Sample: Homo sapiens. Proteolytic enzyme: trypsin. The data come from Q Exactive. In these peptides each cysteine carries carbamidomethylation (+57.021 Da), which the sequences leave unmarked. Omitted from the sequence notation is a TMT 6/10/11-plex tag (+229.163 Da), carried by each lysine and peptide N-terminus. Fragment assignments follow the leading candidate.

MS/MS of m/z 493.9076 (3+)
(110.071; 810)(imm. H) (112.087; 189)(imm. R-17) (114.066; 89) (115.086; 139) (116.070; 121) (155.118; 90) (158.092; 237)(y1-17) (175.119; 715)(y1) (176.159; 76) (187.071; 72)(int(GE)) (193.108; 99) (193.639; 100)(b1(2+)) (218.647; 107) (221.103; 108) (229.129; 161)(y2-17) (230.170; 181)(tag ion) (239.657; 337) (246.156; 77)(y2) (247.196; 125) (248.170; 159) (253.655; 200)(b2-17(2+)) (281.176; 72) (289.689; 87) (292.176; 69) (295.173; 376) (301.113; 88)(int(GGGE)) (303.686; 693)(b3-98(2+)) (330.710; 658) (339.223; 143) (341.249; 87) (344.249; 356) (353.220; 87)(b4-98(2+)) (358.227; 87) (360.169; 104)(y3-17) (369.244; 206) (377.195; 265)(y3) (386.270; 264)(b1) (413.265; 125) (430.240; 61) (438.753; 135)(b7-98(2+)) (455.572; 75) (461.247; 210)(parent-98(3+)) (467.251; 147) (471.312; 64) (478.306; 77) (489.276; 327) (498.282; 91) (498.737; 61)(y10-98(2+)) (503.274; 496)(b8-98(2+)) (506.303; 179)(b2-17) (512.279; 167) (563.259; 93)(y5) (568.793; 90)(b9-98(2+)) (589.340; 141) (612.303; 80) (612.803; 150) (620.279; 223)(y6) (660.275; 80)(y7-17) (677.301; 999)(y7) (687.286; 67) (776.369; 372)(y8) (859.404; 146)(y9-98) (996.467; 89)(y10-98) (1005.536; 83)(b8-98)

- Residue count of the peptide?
  11 residues in total.

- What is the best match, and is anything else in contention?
  RHT[+79.9663]VGGGEMAR - 0.99